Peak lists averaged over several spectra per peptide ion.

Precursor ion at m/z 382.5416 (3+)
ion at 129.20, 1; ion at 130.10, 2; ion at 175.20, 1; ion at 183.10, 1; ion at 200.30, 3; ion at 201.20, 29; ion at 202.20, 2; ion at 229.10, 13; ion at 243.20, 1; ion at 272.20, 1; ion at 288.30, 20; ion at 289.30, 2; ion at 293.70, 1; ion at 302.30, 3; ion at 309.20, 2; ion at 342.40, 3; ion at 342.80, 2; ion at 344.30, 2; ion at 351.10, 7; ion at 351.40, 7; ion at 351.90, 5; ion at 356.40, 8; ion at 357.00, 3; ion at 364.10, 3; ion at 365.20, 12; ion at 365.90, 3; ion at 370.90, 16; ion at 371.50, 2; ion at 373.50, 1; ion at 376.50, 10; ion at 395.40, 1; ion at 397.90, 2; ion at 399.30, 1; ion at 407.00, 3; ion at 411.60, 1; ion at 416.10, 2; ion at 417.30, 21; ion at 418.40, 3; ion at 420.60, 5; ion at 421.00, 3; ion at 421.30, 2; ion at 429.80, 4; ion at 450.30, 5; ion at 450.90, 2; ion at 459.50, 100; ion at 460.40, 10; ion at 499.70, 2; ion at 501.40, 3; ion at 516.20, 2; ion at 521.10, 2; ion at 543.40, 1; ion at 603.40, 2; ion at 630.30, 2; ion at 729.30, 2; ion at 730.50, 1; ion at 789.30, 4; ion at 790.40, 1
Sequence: DLKWWELR
Conf.: 99%
Lower-ranked matches: none
Elemental formula: C55H80N14O13; Calculated monoisotopic mass: 1144.6029 Da; Intensity explained: 62%; Cleavages seen: 5 of 7; Protein: Pro-epidermal growth factor (EGF, P01133); Position in protein: 1016-1023; Species: Homo sapiens; Residues the ladder does not order: D1-L2, L7-R8
Peak identities:
201.20  a2+
229.10  b2+
288.30  y2+
302.30  y4++
365.20  b5++
376.50  precursor-H2O+++
417.30  y3+
418.40  y3+ iso1
429.80  b6++
459.50  y6++
729.30  b5+
789.30  y5+
790.40  y5+ iso1

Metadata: The sample material stems from Homo sapiens. Fragmentation was done with CID. Fragments were measured at unit resolution, so match them within 0.5 m/z.